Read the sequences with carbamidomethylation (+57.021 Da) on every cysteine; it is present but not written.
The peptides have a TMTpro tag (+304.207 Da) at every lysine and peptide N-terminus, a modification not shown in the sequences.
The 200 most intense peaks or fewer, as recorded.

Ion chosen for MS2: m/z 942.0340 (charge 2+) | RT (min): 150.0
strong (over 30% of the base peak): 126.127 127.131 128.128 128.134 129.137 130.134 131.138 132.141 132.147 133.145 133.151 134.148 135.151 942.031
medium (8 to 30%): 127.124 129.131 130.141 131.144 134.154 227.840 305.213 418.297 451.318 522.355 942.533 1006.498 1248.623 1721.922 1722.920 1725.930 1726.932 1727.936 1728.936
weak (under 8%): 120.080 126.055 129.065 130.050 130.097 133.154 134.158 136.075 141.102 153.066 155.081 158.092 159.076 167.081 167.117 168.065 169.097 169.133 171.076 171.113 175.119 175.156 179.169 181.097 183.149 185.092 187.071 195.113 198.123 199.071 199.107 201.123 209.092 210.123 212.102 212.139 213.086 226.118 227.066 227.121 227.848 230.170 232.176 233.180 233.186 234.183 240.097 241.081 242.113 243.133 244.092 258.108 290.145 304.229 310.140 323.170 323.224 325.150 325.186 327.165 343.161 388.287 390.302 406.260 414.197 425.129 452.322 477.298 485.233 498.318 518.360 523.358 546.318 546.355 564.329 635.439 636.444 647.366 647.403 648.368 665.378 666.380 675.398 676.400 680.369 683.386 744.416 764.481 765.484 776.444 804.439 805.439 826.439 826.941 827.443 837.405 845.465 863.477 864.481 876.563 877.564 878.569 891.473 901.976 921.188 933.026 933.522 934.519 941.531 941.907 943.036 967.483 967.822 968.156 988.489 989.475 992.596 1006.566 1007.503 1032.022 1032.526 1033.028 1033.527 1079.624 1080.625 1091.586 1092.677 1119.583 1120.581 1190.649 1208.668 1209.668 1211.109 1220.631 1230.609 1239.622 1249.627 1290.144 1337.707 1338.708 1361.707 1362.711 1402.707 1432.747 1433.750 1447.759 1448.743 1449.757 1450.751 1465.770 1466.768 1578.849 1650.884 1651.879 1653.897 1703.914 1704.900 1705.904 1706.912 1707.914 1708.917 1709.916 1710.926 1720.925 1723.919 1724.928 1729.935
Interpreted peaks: reporter ion = 126.127, reporter ion = 127.124, reporter ion = 127.131, reporter ion = 128.128, reporter ion = 128.134, reporter ion = 129.131, reporter ion = 129.137, reporter ion = 130.134, reporter ion = 130.141, reporter ion = 131.138, reporter ion = 131.144, reporter ion = 132.141, reporter ion = 132.147, reporter ion = 133.145, reporter ion = 133.151, reporter ion = 133.154, reporter ion = 134.148, reporter ion = 134.154, reporter ion = 134.158, reporter ion = 135.151, QE-H2O internal = 240.097, LE internal = 243.133, QE internal = 258.108, whole tag = 305.213, a1 = 390.302, b1 = 418.297, y1 = 451.318, y1 iso1 = 452.322, a2 = 518.360, y2 = 522.355, y2 iso1 = 523.358, b2 = 546.355, y3 = 635.439, y3 iso1 = 636.444, a3 = 647.403, b3 = 675.398, b3 iso1 = 676.400, y4 = 764.481, y4 iso1 = 765.484, a4 = 776.444, b4 = 804.439, b4 iso1 = 805.439, a5 = 863.477, a5 iso1 = 864.481, y5 = 877.564, y5 iso1 = 878.569, b5 = 891.473, precursor-H2O^2 = 933.026, precursor-H2O^2 iso1 = 933.522, precursor^2 = 942.031, precursor^2 iso1 = 942.533, precursor^2 iso2 = 943.036, b6-H2O = 988.489, b6-NH3 = 989.475, y6 = 992.596, b6 = 1006.498, b6 iso1 = 1007.503, y7 = 1079.624, y7 iso1 = 1080.625, a7 = 1091.586, b7 = 1119.583, b7 iso1 = 1120.581, y8-H2O = 1190.649, y8 = 1208.668, y8 iso1 = 1209.668, a8 = 1220.631, b8-H2O = 1230.609, b8 = 1248.623, b8 iso1 = 1249.627, y9 = 1337.707, y9 iso1 = 1338.708, b9 = 1361.707, b9 iso1 = 1362.711, b10 = 1432.747, b10 iso1 = 1433.750, y10-H2O = 1447.759, y10-NH3 = 1448.743, y10-NH3 iso1 = 1449.757, y10-NH3 iso2 = 1450.751, y10 = 1465.770, y10 iso1 = 1466.768
Top hit: LQEESDLELAK
ID confidence: very strong
Could also be: -
PTMs: only the fixed ones
Chemical formula: C70[13C]14H141N15[15N]4O28
Monoisotopic mass: 1882.0545 Da
Precursor mass error: -0.5 ppm
Bonds covered: 10 of 10
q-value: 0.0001
Protein match: Eukaryotic translation initiation factor 3 subunit J (EIF3J, O75822)
Order not shown by the fragments: none

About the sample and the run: Sampled organism(s): Homo sapiens. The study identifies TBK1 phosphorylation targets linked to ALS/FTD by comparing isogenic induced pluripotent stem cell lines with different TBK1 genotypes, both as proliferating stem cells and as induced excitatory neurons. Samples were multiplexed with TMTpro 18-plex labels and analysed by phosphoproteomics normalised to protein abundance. Sample conditions: method: TMTpro 18-plex, Orbitrap HCD MS2. The proteins were cleaved with trypsin. The fragmentation method was HCD.